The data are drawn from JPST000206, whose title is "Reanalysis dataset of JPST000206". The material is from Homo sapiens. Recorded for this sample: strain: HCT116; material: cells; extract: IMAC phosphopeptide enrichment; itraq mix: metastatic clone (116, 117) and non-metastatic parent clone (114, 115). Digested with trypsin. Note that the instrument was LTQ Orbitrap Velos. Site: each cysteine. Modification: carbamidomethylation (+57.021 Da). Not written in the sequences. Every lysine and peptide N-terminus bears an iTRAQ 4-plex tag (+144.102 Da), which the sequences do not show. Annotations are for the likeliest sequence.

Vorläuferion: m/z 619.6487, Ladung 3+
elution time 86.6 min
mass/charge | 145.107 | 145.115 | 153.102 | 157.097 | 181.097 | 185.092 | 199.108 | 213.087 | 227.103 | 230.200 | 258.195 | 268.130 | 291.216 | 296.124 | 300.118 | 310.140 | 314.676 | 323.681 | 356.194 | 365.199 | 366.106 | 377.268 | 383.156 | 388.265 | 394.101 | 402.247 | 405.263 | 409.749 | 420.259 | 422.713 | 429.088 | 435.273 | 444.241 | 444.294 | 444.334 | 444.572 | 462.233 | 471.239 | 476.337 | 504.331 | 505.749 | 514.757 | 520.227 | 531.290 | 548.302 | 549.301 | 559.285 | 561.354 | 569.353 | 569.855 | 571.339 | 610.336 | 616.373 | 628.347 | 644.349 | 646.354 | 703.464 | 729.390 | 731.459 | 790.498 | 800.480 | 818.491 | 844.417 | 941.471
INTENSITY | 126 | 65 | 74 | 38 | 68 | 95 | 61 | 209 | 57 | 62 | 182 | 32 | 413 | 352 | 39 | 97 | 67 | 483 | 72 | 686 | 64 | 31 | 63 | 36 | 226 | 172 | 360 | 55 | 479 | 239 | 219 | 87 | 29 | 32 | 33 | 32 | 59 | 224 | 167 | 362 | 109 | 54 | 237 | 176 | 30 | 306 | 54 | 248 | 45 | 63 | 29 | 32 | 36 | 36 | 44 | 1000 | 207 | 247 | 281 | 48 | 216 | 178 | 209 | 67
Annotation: 291.216 [y1 +K] | 420.259 [y2 +E] | 549.301 [y3 +E] | 646.354 [y4 +P] | 323.681 [y4²⁺] | 520.227 [y7²⁺ +PDT(ph)] | 258.195 [b1 +I] | 405.263 [b2 +F] | 504.331 [b3 +V] | 561.354 [b4 +G] | 731.459 [b6 +GL] | 818.491 [b7 +S] | 402.247 [y2-H2O] | 531.290 [y3-H2O] | 628.347 [y4-H2O] | 314.676 [y4-H2O²⁺] | 729.390 [y5-H3PO4] | 365.199 [y5-H3PO4²⁺] | 844.417 [y6-H3PO4] | 422.713 [y6-H3PO4²⁺] | 941.471 [y7-H3PO4] | 471.239 [y7-H3PO4²⁺] | 514.757 [y8-H3PO4²⁺] | 800.480 [b7-H2O] | 230.200 [a1] | 377.268 [a2] | 476.337 [a3] | 703.464 [a6] | 790.498 [a7] | 157.097 [internal VG] | 185.092 [internal SP] | 199.108 [internal PE-CO] | 213.087 [internal PD] | 227.103 [internal PE] | 300.118 [internal SPD] | 394.101 [internal PDT(ph)] | 145.107 [intact tag]
First choice: IFVGGLSPDT(ph)PEEK, 0.99
PTMs: phosphorylation on T10 | Calculated monoisotopic mass: 1855.9212 Da | Precursor error: +1.6 ppm | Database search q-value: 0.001 | From protein: Heterogeneous nuclear ribonucleoprotein D0 (HNRNPD, Q14103) | Observed mass: 1855.924 Da